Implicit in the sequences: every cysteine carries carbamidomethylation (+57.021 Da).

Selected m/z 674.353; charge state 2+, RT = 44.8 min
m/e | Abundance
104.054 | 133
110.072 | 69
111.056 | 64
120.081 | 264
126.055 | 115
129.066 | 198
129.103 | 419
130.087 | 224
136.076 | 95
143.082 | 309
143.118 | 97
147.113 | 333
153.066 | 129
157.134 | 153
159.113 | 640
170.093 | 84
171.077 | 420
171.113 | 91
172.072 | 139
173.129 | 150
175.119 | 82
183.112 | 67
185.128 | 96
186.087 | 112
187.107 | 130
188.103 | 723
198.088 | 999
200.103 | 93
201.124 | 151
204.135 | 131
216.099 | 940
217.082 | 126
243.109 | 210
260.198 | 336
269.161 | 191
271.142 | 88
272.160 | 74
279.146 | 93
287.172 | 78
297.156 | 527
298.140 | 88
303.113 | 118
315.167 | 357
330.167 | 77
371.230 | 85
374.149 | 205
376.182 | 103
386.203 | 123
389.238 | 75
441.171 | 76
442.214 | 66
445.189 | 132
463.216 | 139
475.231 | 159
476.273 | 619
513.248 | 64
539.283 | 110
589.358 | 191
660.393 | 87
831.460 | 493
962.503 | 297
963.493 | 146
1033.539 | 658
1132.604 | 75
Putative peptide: NTVAMGNAISELK
Match probability: 0.99
Monoisotopic mass: 1346.6864 Da | Bonds covered: 10 of 12 | Protein: Cof-like hydrolase (HMPREF9195_01041, A0AA87NSI2) | Measured neutral mass: 1346.691 Da | Stretches of unproven order: N1-T2, G6-N7
Ion assignments:
198.088 → b2-H2O
216.099 → b2
188.103 → a2
1033.539 → y10
476.273 → y4
297.156 → b3-H2O
831.460 → y8
129.103 → y1-H2O
315.167 → b3
260.198 → y2
147.113 → y1
962.503 → y9
130.087 → y1-NH3
243.109 → GNA internal
374.149 → AMGN internal
589.358 → y5
157.134 → AI-CO internal
201.124 → TV internal
173.129 → TV-CO internal
172.072 → GN internal
104.054 → immonium M
217.082 → SE internal
386.203 → b4
303.113 → MGN internal
186.087 → NA internal
143.118 → VA-CO internal
185.128 → AI internal
171.113 → VA internal
298.140 → b3-NH3
660.393 → y6
371.230 → y3-H2O
287.172 → a3
330.167 → ISE internal
389.238 → y3
1132.604 → y11
272.160 → TVA internal
183.112 → TV-H2O internal

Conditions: Sample details: material: cell pellet. Proteins were subjected to digestion with trypsin. Acquisition was done on Q Exactive.